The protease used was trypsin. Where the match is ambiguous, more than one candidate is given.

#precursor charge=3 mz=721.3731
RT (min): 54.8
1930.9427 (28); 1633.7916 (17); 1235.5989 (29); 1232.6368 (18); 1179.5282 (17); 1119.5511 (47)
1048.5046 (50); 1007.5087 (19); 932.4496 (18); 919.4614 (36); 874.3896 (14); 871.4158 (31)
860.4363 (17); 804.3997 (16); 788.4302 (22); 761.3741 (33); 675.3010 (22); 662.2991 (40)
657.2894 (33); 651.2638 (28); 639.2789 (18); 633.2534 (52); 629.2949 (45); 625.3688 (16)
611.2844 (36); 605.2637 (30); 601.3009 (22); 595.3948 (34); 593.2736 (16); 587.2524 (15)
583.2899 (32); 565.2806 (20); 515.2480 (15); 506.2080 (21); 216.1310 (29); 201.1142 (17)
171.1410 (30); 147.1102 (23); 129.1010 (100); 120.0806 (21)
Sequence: VVITAPSSTAPMFVVGVN(deam)EDK, probability 85%
Formula: C96H156N22O32S; Calculated monoisotopic mass: 2161.0977 Da; Precursor mass error: -0.1 ppm; Explained intensity: 27%; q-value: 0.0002; Precursor neutral mass: 2161.097 Da; Order not shown by the fragments: V1-A10, P11-M12, G16-V17, N18-D20
Matched peaks:
1930.9427 (28) unassigned; 1633.7916 (17) unassigned; 1235.5989 (29) y(11); 1232.6368 (18) unassigned; 1179.5282 (17) unassigned; 1119.5511 (47) unassigned
1048.5046 (50) unassigned; 1007.5087 (19) y(9); 932.4496 (18) unassigned; 919.4614 (36) unassigned; 874.3896 (14) unassigned; 871.4158 (31) unassigned
860.4363 (17) y(8); 804.3997 (16) unassigned; 788.4302 (22) unassigned; 761.3741 (33) y(7); 675.3010 (22) unassigned; 662.2991 (40) y(6)
657.2894 (33) unassigned; 651.2638 (28) unassigned; 639.2789 (18) unassigned; 633.2534 (52) unassigned; 629.2949 (45) unassigned; 625.3688 (16) unassigned
611.2844 (36) unassigned; 605.2637 (30) unassigned; 601.3009 (22) unassigned; 595.3948 (34) unassigned; 593.2736 (16) unassigned; 587.2524 (15) unassigned
583.2899 (32) unassigned; 565.2806 (20) unassigned; 515.2480 (15) unassigned; 506.2080 (21) y(4); 216.1310 (29) unassigned; 201.1142 (17) unassigned
171.1410 (30) unassigned; 147.1102 (23) y(1); 129.1010 (100) y(1)-H2O; 120.0806 (21) Imm-F